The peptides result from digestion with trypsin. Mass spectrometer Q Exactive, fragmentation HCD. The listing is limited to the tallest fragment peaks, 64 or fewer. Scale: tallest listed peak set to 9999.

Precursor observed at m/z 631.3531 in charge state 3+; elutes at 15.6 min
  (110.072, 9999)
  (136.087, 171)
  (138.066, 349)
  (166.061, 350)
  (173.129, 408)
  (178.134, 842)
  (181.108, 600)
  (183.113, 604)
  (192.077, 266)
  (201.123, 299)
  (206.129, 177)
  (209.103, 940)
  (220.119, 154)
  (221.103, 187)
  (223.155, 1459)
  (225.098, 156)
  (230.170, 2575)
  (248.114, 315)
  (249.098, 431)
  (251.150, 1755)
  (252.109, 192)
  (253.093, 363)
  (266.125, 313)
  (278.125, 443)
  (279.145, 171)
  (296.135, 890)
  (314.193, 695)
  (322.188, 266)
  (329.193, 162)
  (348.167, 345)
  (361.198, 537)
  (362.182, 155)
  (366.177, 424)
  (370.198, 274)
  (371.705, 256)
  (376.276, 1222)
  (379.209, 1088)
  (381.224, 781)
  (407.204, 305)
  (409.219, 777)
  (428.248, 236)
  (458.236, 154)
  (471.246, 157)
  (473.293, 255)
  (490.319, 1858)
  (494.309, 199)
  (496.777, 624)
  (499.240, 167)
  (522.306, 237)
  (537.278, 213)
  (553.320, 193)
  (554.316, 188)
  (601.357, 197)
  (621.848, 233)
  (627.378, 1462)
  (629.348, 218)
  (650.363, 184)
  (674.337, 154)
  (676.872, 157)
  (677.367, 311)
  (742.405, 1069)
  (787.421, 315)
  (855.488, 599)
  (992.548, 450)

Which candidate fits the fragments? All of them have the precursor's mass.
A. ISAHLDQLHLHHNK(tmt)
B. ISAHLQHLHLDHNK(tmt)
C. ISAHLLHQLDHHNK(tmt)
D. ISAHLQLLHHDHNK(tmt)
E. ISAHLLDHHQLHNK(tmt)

It's B: ISAHLQHLHLDHNK(tmt). Compare the matched b and y ions: 7 for A, 17 for B, 10 for C, 11 for D and 8 for E.

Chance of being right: 99%
Assigned peaks: 376.276 [y1 +K(tmt)] | 490.319 [y2 +N] | 627.378 [y3 +H] | 314.193 [y3++] | 742.405 [y4 +D] | 371.705 [y4++] | 855.488 [y5 +L] | 428.248 [y5++] | 992.548 [y6 +H] | 496.777 [y6++] | 553.320 [y7++ +L] | 621.848 [y8++ +H] | 201.123 [b2 +IS] | 409.219 [b4 +AH] | 522.306 [b5 +L] | 650.363 [b6 +Q] | 787.421 [b7 +H] | 473.293 [y2-NH3] | 676.872 [y9-H2O++] | 677.367 [y9-NH3++] | 183.113 [b2-H2O] | 173.129 [a2] | 381.224 [a4] | 494.309 [a5] | 181.108 [internal AH-CO] | 209.103 [internal AH] | 223.155 [internal HL-CO] | 225.098 [internal DH-CO] | 251.150 [internal HL] | 252.109 [internal HN] | 253.093 [internal DH] | 266.125 [internal QH] | 278.125 [internal SAH-H2O] | 296.135 [internal SAH] | 322.188 [internal AHL] | 366.177 [internal HLD] | 379.209 [internal HLQ] | 110.072 [Imm-H] | 230.170 [cleaved tag]